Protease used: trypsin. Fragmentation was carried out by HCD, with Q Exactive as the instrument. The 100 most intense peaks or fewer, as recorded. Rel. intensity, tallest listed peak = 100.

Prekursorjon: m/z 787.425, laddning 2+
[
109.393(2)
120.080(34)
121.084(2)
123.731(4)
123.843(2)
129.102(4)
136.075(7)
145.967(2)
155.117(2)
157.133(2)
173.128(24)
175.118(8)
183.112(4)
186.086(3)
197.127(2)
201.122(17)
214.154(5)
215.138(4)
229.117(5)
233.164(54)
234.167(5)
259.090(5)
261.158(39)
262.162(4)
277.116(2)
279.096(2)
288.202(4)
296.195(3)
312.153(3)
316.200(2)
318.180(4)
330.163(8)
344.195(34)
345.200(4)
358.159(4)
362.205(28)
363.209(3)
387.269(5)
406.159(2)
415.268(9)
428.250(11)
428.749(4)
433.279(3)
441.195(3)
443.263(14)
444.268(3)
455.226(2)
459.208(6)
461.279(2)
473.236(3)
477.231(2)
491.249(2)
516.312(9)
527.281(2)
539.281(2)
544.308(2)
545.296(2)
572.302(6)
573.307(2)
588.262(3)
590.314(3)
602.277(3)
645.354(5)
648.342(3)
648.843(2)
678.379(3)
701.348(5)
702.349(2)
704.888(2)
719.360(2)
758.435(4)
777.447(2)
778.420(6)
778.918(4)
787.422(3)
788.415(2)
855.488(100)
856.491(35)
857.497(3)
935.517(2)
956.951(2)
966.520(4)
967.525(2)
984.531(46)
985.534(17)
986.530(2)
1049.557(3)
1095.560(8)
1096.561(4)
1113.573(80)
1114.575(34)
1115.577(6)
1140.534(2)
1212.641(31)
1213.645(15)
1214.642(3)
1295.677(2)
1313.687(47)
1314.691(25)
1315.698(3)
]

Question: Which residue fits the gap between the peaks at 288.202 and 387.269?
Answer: The residue matching the gap of 99.067 is valine (V), residue mass 99.068.

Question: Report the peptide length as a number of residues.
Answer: Length: 13 residues.

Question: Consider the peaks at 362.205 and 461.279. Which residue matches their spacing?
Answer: The difference is 99.074, which corresponds to valine (V), residue mass 99.068.

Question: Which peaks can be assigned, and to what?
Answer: 855.488 (y7), 1113.573 (y9), 233.164 (a2), 1313.687 (y11), 984.531 (y8), 261.158 (b2), 856.491 (y7 isotope), 1114.575 (y9 isotope), 120.080 (imm. F), 344.195 (b3-H2O), 1212.641 (y10), 362.205 (b3), 1314.691 (y11 isotope), 173.128 (internal TV-CO), 201.122 (internal TV), 985.534 (y8 isotope), 1213.645 (y10 isotope), 443.263 (b4-H2O), 428.250 (y7++), 516.312 (y4), 1095.560 (y9-H2O), 330.163 (internal TVE), 175.118 (y1), 572.302 (b5-H2O), 459.208 (internal TVEE), 1115.577 (y9 2nd isotope), 778.420 (precursor-H2O++), 645.354 (y5), 234.167 (a2 isotope), 701.348 (b6-H2O), 259.090 (internal EE), 229.117 (internal VE), 387.269 (y3), 262.162 (b2 isotope), 758.435 (y6), 1096.561 (y9-H2O isotope), 966.520 (y8-H2O), 345.200 (b3-H2O isotope), 778.918 (precursor-H2O++ isotope), 288.202 (y2), 183.112 (internal TV-H2O), 358.159 (internal VEE), 215.138 (internal LT), 428.749 (y7++ isotope), 857.497 (y7 2nd isotope), 363.209 (b3 isotope), 787.422 (precursor++), 1315.698 (y11 2nd isotope), 433.279 (a4), 444.268 (b4-H2O isotope), 590.314 (b5), 1214.642 (y10 2nd isotope), 648.342 (y11-H2O++), 312.153 (internal TVE-H2O), 719.360 (b6), 1295.677 (y11-H2O), 121.084 (imm. F isotope), 986.530 (y8 2nd isotope), 461.279 (b4), 573.307 (b5-H2O isotope), 967.525 (y8-H2O isotope), 702.349 (b6-H2O isotope), 197.127 (internal LT-H2O), 648.843 (y11-H2O++ isotope), 704.888 (y12-H2O++)

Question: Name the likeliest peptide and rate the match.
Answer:
1. FLTVEEPLEEVLR | 99%

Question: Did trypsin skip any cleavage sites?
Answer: There are none.

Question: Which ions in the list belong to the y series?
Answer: y1, y2, y3, y4, y5, y6, y7, y8, y9, y10 and y11.